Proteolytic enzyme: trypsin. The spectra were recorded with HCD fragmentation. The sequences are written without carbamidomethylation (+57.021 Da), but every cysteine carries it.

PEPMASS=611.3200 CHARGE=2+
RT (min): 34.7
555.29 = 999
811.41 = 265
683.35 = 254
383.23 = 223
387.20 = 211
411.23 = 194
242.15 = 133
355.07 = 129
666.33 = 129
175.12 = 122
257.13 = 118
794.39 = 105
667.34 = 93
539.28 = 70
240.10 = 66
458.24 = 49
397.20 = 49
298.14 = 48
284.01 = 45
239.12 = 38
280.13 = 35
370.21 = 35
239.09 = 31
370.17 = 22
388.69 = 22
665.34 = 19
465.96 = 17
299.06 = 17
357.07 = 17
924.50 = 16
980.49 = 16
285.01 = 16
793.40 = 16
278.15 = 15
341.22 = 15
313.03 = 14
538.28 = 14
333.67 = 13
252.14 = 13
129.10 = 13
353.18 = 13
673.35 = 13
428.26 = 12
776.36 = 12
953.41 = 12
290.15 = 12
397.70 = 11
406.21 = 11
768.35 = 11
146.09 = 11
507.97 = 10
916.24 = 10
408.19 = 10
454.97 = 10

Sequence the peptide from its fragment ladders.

With m/z 611.3200 and charge 2+, the precursor has a neutral mass of 1220.625 Da.

Reading the y ions from the C-terminus, with water plus a proton (19.018) as the start:
y1 175.12: +156.10 = R
y2 290.15: +115.03 = D
y3 387.20: +97.05 = P
y4 458.24: +71.04 = A
y5 555.29: +97.05 = P
y6 683.35: +128.06 = Q
y7 811.41: +128.06 = Q
y8 924.50: +113.09 = L/I
Difference between MH+ and the last y ion: 297.13 = a gap of unknown composition

b ladder, read from the N-terminal end, beginning with a proton (1.007):
b 298.14: +297.13 = a gap of unknown composition
b 411.23: +113.09 = L/I
b 539.28: +128.05 = Q

What the steps support is [297.13]LQQPAPDR; they leave the rest open. Any L could be I.

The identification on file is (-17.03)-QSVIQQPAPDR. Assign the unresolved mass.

297.13 Da is (-17.03)-QSV, whose residues add up to 297.132.
Peptide mass: 1220.615 Da (calculated).

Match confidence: 0.99
Explained peaks:
* 175.12 = y1
* 290.15 = y2
* 387.20 = y3
* 458.24 = y4
* 555.29 = y5
* 278.15 = y5(2+)
* 683.35 = y6
* 811.41 = y7
* 406.21 = y7(2+)
* 924.50 = y8
* 298.14 = b3
* 411.23 = b4
* 539.28 = b5
* 370.17 = y3-17
* 665.34 = y6-18
* 666.33 = y6-17
* 793.40 = y7-18
* 794.39 = y7-17
* 397.20 = y7-18(2+)
* 397.70 = y7-17(2+)
* 280.13 = b3-18
* 383.23 = a4
* 242.15 = int. IQ
* 257.13 = int. QQ
* 341.22 = int. VIQ
* 370.21 = int. IQQ
* 428.26 = int. SVIQ